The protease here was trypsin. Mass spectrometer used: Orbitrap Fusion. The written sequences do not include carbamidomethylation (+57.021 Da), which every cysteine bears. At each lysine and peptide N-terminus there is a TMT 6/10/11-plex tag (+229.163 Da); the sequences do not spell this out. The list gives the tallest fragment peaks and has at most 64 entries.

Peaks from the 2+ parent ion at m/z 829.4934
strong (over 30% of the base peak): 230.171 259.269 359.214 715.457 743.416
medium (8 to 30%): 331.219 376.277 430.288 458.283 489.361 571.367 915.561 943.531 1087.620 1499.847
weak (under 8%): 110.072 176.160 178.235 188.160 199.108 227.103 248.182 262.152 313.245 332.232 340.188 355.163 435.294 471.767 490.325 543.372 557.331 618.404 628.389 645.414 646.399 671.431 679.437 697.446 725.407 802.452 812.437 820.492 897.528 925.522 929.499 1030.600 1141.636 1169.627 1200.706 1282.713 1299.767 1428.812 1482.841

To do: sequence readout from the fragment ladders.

Neutral mass 1656.972 Da (precursor m/z 829.4934, 2+).

Here is the y series, read from the C-terminus and starting from water plus a proton (19.018):
y1 376.277: +357.259 = K(+229.16)
y2 489.361: +113.084 = L/I
y3 618.404: +129.043 = E
y4 715.457: +97.053 = P
y 1030.600: +315.143 = an unassigned stretch
y 1087.620: +57.020 = G
y 1200.706: +113.086 = L/I
y 1299.767: +99.061 = V
MH+ minus the last y ion: 358.21 = E with the terminal +229.16

Starting from a proton (1.007), the b series reads from the N-terminus:
b1 359.214: +358.207 = E with the terminal +229.16
b2 458.283: +99.069 = V
b3 571.367: +113.084 = L/I
b4 628.389: +57.022 = G
b5 743.416: +115.027 = D
b7 943.531: +200.115 = possibly L/I + S, or T + V (order not shown)
b9 1169.627: +226.096 = possibly E + P (order not shown)
b10 1282.713: +113.086 = L/I
How far from the last b ion to MH+ minus water? 357.26 = K(+229.16)

These singly charged ions give only part of the sequence: EVLGD[200.115]PELK. L stands for leucine or isoleucine, which have the same mass.

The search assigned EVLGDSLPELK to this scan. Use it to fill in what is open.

The gap of 200.115 is SL, calculated 200.116.
The peptide's calculated mass is 1656.970 Da.

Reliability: 99%
Labelled peaks:
376.277,y1 +K
489.361,y2 +L
618.404,y3 +E
715.457,y4 +P
1030.600,y7 +DSL
1087.620,y8 +G
1200.706,y9 +L
1299.767,y10 +V
359.214,b1 +E
458.283,b2 +V
571.367,b3 +L
628.389,b4 +G
743.416,b5 +D
943.531,b7 +SL
1169.627,b9 +PE
1282.713,b10 +L
697.446,y4-H2O
725.407,b5-H2O
812.437,b6-H2O
925.522,b7-H2O
331.219,a1
430.288,a2
543.372,a3
1141.636,a9
820.492,p-H2O++
199.108,internal PE-CO
227.103,internal PE
340.188,internal LPE
230.171,whole tag